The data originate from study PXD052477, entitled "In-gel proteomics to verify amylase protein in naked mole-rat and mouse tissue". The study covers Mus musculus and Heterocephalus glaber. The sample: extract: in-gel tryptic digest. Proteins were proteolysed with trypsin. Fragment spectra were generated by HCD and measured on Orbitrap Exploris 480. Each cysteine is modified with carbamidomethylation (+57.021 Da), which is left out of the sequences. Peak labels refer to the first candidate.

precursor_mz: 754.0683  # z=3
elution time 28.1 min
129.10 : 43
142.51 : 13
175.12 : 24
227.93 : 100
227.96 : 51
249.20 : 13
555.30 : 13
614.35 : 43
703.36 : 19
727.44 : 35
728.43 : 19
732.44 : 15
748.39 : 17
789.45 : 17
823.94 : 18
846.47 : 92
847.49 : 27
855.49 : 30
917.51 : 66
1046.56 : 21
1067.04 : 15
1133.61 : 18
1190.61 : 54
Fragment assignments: y1+ (175.12); b11-H2O++ (555.30); b6+ (614.35); y14++ (703.36); b7+ (727.44); y6+ (732.44); parent-NH3+++ (748.39); y7+ (789.45); y16++ (823.94); y8+ (846.47); b8+ (855.49); y9+ (917.51); y10+ (1046.56); y11+ (1133.61); y12+ (1190.61)
Rank 1: KTAAELLQSQGSQ(deam)AGGSQTLKR (prob. 98%)
Explained intensity: 63% | Cleavages seen: 11 of 21 | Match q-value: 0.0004 | Order not shown by the fragments: K1-L6, S9-Q10, S17-K21